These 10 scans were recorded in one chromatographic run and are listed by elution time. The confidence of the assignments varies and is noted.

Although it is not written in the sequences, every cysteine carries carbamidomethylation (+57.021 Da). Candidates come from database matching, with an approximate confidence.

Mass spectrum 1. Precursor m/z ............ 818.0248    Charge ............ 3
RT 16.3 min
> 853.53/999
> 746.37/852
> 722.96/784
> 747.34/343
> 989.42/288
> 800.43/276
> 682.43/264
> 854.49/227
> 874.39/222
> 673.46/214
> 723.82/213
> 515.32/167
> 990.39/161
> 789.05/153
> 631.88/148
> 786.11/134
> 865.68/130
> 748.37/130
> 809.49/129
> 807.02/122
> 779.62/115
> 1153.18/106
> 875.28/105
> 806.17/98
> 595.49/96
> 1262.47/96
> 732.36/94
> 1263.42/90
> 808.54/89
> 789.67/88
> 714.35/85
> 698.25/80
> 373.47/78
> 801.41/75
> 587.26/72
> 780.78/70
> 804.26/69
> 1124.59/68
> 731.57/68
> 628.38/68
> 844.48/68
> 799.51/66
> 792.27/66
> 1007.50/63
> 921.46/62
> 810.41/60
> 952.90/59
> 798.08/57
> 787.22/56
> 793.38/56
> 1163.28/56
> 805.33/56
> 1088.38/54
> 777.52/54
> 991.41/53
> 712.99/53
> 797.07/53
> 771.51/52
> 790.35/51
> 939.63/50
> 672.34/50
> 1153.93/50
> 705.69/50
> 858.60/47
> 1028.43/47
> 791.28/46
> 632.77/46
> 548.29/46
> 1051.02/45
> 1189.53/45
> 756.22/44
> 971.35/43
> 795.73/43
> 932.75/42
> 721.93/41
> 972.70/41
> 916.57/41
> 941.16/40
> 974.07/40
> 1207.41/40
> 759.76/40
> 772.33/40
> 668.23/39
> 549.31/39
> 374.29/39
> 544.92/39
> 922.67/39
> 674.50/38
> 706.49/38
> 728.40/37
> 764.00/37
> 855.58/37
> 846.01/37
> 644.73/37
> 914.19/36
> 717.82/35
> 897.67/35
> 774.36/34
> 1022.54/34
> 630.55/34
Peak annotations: 548.29 is y5 | 746.37 is y7 +PT | 874.39 is y9 +GA | 989.42 is y10 +D | 1189.53 is y12 +TV | 595.49 is y12++ | 789.05 is y15++ +CQV | 628.38 is b7 | 1163.28 is b11 | 1262.47 is b12 +V | 631.88 is b12++ | 682.43 is b13++ +T | 789.67 is b15++ +VD | 853.53 is b17++ +GA | 1153.18 is b23++ | 800.43 is y8-NH3 | 673.46 is b13-H2O++ | 722.96 is b14-H2O++ | 747.34 is y7 iso1 | 801.41 is y8-NH3 iso1 | 990.39 is y10 iso1 | 1263.42 is b12 iso1
Peptide call: NGAGQAECSCQVTVDGAPTSENAK via the M+1 peak
Match probability: 0.90
Competing matches: none
Molecular formula: C95H155N31O41S2
Bonds covered: 10 of 23
Order not shown by the fragments: N1-E7, C8-S9, C10-Q11, G16-A17, P18-T19, S20-A23

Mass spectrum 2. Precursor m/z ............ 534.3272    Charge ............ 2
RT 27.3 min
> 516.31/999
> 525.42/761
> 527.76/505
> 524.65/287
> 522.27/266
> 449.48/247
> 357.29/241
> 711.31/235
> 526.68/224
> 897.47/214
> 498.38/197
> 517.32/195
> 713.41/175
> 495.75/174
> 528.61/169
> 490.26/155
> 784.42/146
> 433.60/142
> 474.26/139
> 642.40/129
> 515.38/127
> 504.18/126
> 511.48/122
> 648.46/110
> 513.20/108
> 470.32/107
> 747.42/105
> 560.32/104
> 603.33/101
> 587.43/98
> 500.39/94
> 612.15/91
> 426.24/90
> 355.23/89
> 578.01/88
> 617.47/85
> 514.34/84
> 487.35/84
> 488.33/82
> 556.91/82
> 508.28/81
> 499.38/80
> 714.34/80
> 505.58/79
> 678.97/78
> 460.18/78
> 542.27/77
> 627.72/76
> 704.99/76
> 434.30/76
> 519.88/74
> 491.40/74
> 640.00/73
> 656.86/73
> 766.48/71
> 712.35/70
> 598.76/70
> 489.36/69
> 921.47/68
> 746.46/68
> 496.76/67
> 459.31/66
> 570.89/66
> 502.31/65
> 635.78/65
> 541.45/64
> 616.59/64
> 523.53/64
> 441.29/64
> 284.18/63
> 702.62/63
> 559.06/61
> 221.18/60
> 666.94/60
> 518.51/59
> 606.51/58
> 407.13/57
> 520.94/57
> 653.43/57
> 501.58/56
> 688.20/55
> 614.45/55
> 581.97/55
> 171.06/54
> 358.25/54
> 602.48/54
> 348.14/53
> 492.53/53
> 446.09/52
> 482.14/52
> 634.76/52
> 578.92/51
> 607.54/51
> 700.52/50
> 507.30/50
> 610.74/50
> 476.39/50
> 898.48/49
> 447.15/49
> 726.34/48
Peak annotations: 357.29 is y3 +PLK | 470.32 is y4 +L | 642.40 is y6 +N[Deamidated]G | 713.41 is y7 +A | 784.42 is y8 +A | 897.47 is y9 +L | 449.48 is y9++ | 171.06 is b2 +AV | 284.18 is b3 +L | 355.23 is b4 +A | 426.24 is b5 +A | 711.31 is b8 +N[Deamidated]GL | 921.47 is b10 +PL | 525.42 is parent-H2O++ | 358.25 is y3 iso1 | 712.35 is b8 iso1 | 714.34 is y7 iso1 | 898.48 is y9 iso1
Peptide call: AVLAAN[Deamidated]GLPLK
Match probability: 0.98
Competing matches: none
Molecular formula: C49H86N12O14
Bonds covered: 7 of 10
Order not shown by the fragments: A1-V2, N6-G7, P9-L10

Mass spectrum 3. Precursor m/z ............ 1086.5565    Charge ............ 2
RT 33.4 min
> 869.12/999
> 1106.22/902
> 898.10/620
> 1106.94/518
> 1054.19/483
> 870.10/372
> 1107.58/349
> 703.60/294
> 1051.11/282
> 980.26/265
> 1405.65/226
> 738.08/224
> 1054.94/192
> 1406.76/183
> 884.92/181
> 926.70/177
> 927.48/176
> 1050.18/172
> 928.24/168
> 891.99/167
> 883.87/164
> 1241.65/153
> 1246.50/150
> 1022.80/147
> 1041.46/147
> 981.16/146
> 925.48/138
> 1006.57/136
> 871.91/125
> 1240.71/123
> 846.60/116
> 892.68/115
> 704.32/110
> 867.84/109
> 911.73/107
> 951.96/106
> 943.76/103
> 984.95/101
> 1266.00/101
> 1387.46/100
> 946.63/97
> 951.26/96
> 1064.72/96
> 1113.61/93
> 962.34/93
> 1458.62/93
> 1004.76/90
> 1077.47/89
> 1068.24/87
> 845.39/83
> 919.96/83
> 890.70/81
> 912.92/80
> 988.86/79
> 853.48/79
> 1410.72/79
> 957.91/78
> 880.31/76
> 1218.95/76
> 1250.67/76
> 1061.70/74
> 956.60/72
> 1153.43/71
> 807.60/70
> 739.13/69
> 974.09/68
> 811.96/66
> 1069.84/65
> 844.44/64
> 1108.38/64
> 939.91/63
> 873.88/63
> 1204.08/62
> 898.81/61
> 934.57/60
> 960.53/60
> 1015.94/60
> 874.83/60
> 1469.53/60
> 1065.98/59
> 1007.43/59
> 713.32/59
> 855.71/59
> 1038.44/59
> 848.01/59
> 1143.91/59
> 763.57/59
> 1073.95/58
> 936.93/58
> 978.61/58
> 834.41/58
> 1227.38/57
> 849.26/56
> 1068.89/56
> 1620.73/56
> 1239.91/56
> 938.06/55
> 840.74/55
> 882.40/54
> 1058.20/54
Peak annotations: 925.48 is y9 | 1240.71 is y12 +SLD | 1458.62 is y14 +AM[Oxidation] | 980.26 is y19++ | 713.32 is b7 | 1246.50 is b12 | 1620.73 is b16 | 1113.61 is b11-H2O
Peptide call: IVKGEADAM[Oxidation]SLDGGFIYIAGK via the M+1 peak
Match probability: 0.85
Competing matches: none
Molecular formula: C97H155N23O31S
Bonds covered: 5 of 20
Order not shown by the fragments: I1-V2, K3-D7, A8-M9, S10-D12, G13-I16, Y17-K21

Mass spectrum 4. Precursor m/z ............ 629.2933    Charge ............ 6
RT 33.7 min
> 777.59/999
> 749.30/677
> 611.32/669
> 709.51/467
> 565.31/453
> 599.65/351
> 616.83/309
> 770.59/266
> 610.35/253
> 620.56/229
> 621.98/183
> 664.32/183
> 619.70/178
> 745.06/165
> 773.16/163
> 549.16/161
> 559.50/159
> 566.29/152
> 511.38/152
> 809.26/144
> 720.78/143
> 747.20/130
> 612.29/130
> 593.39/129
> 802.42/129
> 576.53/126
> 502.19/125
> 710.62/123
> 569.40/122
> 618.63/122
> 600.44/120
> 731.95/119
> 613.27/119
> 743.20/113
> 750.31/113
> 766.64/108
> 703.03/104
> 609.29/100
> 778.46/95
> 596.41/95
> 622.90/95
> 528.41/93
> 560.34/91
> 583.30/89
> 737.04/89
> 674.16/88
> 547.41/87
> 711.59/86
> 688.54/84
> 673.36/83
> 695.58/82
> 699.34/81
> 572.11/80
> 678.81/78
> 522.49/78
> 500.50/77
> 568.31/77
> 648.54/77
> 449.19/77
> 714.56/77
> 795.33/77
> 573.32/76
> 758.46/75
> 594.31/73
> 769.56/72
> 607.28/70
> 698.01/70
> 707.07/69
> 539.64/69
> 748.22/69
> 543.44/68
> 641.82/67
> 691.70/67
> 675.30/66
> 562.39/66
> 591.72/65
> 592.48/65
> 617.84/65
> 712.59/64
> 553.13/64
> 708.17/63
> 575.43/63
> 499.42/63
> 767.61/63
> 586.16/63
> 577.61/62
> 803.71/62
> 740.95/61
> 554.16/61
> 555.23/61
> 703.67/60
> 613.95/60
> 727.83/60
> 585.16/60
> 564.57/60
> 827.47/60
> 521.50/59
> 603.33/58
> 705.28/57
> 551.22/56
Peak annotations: 565.31 is y5 | 664.32 is y6 +V | 777.59 is y7 +L | 709.51 is y19+++ | 566.29 is y5 iso1 | 778.46 is y7 iso1
Peptide call: HKDHSPCHAFQWLSEENEEAHHTANLVFSPSK via the M+1 peak
Match probability: 0.30
Competing matches: none

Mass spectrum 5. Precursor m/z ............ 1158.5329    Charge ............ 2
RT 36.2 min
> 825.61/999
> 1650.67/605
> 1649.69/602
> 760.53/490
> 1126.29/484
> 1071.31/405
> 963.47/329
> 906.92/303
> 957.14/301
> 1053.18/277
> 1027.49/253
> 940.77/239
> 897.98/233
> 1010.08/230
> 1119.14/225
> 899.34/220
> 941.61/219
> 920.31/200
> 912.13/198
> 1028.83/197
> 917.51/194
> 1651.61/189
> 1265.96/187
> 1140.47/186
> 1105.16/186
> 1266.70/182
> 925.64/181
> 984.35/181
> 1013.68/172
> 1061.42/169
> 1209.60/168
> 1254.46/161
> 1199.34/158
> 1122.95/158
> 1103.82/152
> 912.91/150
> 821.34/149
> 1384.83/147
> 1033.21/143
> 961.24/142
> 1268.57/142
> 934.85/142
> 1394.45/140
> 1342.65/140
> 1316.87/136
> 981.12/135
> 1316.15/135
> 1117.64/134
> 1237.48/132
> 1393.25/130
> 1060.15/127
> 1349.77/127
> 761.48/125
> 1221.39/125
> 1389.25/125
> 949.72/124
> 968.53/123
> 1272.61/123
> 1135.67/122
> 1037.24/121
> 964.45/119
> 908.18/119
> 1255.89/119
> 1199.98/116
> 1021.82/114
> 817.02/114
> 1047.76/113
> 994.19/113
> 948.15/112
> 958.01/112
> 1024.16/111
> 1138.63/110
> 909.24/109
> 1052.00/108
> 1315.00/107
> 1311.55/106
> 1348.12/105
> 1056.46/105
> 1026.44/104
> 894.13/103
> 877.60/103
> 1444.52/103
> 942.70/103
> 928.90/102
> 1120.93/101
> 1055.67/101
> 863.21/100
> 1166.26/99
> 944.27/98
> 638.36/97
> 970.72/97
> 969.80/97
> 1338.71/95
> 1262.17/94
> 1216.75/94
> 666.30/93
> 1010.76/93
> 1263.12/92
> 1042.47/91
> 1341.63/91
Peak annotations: 821.34 is y8 | 920.31 is y9 +V | 1221.39 is y12 +EAT | 1649.69 is y16 | 825.61 is y16++ | 906.92 is y17++ +Y | 666.30 is b5 | 638.36 is a5 | 1650.67 is y16 iso1
Peptide call: ELLFYPPSM[Oxidation]EATVSGESCPGK via the M+1 peak
Match probability: 0.35
Competing matches: none

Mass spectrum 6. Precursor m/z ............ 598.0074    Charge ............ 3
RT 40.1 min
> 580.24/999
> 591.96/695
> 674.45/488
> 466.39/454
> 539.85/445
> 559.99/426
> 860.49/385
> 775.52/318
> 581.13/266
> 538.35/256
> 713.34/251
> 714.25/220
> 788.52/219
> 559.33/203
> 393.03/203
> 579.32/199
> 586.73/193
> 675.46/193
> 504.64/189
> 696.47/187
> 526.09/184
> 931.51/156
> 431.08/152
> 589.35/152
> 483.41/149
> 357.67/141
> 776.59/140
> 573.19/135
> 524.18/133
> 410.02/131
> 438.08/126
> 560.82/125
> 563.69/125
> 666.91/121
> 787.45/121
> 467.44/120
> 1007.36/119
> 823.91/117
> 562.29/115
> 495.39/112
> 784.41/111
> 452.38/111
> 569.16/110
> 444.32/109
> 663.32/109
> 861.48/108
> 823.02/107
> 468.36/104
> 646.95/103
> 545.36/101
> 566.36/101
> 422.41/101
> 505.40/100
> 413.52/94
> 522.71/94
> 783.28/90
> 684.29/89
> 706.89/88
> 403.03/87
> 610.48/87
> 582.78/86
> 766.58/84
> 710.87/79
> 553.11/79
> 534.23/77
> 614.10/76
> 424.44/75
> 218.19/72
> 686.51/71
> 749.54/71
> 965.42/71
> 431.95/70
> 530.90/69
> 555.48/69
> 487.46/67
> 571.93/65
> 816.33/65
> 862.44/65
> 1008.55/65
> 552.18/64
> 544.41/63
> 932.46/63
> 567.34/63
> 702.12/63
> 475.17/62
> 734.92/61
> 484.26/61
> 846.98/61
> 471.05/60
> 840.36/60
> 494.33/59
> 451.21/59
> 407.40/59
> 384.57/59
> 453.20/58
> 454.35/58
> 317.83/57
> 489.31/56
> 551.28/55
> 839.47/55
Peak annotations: 218.19 is y2 +AK | 444.32 is y4 +LL | 573.19 is y5 +E | 674.45 is y6 +T | 860.49 is y7 +W | 431.08 is y7++ | 1007.36 is y8 +F | 504.64 is y8++ | 539.85 is y9++ +A | 589.35 is y10++ +V | 775.52 is y13++ +DKE | 839.47 is y14++ +K | 713.34 is b6 | 784.41 is b7 +A | 393.03 is b7++ | 931.51 is b8 +F | 466.39 is b8++ | 559.33 is b9++ +W | 787.45 is b13++ | 823.02 is b14++ +A | 591.96 is parent-H2O+++ | 675.46 is y6 iso1 | 861.48 is y7 iso1 | 932.46 is b8 iso1 | 1008.55 is y8 iso1
Peptide call: LKDKEVAFWTELLAK via the M+1 peak
Match probability: 0.99
Competing matches: none
Molecular formula: C85H135N19O23
Bonds covered: 11 of 14
Order not shown by the fragments: D3-E5

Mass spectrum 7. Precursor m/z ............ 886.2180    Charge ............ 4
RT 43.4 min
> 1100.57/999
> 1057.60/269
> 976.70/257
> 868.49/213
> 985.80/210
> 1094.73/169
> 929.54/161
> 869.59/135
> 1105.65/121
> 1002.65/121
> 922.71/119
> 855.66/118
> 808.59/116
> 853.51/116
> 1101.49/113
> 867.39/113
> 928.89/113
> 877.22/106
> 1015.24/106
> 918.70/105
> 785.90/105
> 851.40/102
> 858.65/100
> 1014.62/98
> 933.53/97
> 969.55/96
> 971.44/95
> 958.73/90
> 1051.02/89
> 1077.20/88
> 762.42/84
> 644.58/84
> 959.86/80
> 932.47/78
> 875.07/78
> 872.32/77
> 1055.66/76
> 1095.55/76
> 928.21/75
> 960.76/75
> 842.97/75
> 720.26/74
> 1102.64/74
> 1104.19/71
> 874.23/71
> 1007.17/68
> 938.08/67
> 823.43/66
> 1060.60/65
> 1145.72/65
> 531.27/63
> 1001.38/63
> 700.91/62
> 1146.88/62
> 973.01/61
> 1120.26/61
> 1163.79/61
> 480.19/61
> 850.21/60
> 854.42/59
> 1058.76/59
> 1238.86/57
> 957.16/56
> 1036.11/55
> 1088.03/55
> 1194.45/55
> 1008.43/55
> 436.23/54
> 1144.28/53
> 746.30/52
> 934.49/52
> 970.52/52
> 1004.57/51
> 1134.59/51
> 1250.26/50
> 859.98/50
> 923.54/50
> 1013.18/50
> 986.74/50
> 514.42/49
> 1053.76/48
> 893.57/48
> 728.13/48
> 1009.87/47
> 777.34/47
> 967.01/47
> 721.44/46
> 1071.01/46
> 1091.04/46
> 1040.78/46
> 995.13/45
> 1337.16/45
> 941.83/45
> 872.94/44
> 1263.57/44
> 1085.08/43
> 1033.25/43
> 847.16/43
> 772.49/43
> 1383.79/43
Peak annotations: 531.27 is y4 | 808.59 is y14++ | 985.80 is y17++ +LLQ | 933.53 is y24+++ | 1057.60 is y27+++ +EIE | 1100.57 is y28+++ +E | 785.90 is b13++ | 644.58 is y11++ or y5 | 928.89 is y16++ or b24+++ | 976.70 is y25+++ or y17-H2O++
Peptide call: LQEEIEELKSNQELLQSQLAEKDSLIENLR via the M+2 peak
Match probability: 0.95
Competing matches: none
Molecular formula: C151H255N41O56
Bonds covered: 6 of 29
Order not shown by the fragments: L1-Q2, E4-E6, E7-E13, L14-Q16, S17-I26, E27-R30

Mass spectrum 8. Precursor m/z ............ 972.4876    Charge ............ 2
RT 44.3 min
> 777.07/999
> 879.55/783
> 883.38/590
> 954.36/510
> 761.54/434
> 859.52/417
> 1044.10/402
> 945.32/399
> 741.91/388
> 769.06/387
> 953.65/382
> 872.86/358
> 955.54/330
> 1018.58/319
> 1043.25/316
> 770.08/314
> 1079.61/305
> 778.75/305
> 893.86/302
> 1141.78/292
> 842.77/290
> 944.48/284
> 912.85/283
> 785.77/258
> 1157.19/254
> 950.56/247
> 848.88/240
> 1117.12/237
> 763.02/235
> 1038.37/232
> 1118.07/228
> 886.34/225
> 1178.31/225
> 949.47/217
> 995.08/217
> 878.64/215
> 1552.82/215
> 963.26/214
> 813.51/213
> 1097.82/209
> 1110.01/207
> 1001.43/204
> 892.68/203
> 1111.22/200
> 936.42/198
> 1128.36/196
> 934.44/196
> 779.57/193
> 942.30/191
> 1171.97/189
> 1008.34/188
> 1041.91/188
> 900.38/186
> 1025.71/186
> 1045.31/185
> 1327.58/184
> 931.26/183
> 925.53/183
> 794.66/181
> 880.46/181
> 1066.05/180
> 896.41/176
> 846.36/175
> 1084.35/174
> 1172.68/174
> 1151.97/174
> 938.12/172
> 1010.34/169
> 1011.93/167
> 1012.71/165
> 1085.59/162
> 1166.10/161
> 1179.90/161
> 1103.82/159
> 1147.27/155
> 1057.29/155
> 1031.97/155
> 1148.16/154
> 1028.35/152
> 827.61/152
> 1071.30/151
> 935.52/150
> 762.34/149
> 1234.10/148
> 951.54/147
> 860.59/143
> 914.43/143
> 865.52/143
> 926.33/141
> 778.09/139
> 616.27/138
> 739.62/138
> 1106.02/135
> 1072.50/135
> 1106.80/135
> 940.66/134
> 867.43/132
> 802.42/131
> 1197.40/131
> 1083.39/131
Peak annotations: nothing assigned
Peptide call: unidentified

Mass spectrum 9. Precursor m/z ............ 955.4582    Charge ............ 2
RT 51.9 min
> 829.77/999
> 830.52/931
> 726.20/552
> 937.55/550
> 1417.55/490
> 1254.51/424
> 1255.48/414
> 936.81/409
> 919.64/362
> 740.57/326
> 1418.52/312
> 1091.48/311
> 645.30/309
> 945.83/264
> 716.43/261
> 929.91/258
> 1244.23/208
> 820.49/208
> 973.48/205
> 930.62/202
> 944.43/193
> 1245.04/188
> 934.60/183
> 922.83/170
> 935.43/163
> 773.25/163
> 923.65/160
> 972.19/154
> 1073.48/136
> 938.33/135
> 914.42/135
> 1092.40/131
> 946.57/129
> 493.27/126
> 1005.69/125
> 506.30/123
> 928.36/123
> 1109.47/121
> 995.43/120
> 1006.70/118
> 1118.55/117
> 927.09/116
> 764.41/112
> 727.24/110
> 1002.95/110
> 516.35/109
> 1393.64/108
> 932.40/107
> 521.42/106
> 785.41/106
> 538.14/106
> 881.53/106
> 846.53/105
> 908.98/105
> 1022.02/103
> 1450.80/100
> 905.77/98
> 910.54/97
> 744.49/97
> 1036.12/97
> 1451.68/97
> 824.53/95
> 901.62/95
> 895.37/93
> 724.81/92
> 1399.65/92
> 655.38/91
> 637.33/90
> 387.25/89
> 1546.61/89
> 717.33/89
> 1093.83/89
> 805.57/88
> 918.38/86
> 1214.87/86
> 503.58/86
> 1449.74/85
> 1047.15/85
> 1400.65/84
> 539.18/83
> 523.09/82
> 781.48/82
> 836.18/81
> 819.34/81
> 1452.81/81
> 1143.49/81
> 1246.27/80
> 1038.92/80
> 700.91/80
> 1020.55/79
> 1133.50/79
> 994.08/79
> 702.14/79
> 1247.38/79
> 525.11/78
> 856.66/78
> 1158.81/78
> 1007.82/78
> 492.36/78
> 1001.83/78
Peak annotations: 387.25 is y3 +LVR | 516.35 is y4 +E | 645.30 is y5 +E | 716.43 is y6 +A | 944.43 is y8 +DL | 1091.48 is y9 +M[Oxidation] | 1254.51 is y10 +Y | 1417.55 is y11 +Y | 829.77 is y13++ +LQ | 492.36 is b4 | 655.38 is b5 +Y | 1393.64 is b11 | 1073.48 is y9-H2O | 637.33 is b5-H2O | 945.83 is parent-H2O++ | 717.33 is y6 iso1 | 1092.40 is y9 iso1 | 1255.48 is y10 iso1 | 1418.52 is y11 iso1
Peptide call: YSLQYYM[Oxidation]DLAEELVR via the M+1 peak
Match probability: 0.99
Competing matches: none
Molecular formula: C86H129N19O28S
Bonds covered: 9 of 14
Order not shown by the fragments: Y1-S2, L3-Q4, D8-L9, L13-R15

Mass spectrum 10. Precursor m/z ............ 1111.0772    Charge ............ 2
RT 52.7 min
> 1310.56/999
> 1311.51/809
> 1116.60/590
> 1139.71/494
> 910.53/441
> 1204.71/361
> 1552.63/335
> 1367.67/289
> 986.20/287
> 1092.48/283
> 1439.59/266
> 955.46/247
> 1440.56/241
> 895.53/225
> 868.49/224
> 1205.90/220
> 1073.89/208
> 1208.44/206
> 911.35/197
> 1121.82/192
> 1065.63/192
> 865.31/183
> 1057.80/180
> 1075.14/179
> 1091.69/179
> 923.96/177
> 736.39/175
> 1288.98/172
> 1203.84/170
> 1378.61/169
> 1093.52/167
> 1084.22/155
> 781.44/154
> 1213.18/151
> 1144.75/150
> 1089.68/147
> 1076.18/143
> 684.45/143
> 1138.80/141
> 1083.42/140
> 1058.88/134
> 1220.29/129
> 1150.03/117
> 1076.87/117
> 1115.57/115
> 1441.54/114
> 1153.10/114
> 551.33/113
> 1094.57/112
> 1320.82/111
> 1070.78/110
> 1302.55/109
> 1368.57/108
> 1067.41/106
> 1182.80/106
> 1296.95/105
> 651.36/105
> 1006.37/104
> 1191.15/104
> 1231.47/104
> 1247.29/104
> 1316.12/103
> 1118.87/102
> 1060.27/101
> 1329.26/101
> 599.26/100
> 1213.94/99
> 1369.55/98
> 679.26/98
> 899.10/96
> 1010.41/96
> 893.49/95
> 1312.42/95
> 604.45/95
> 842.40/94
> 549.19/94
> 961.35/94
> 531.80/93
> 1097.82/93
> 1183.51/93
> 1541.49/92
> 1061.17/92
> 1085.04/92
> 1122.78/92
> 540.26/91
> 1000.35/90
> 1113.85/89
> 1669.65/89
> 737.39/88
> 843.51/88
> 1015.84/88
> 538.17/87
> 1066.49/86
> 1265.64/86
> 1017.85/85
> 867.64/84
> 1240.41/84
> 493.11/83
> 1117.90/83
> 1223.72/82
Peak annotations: 551.33 is y4 | 679.26 is y5 +Q | 842.40 is y6 +Y | 955.46 is y7 +L | 1310.56 is y10 +PEE | 1439.59 is y11 +E | 1552.63 is y12 +L | 1075.14 is y17++ | 540.26 is b5 | 781.44 is b7 +QL | 910.53 is b8 +E | 1265.64 is b11 +PEE | 1378.61 is b12 +L | 1067.41 is y8-NH3 | 651.36 is b6-NH3 | 893.49 is b8-NH3 | 911.35 is b8 iso1 | 1311.51 is y10 iso1 | 1440.56 is y11 iso1
Peptide call: ALLELQLEPEELYQTFQR via the M+1 peak
Match probability: 0.90
Competing matches: none
Molecular formula: C101H158N24O32
Bonds covered: 9 of 17
Order not shown by the fragments: L2-L5, P9-E11, T15-R18

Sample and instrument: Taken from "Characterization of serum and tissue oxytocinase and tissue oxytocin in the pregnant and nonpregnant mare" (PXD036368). The biological source of the sample is Equus caballus. Proteins were cut into peptides with trypsin. MS used: Orbitrap Fusion. Fragments were measured at unit resolution, so match them within 0.5 m/z.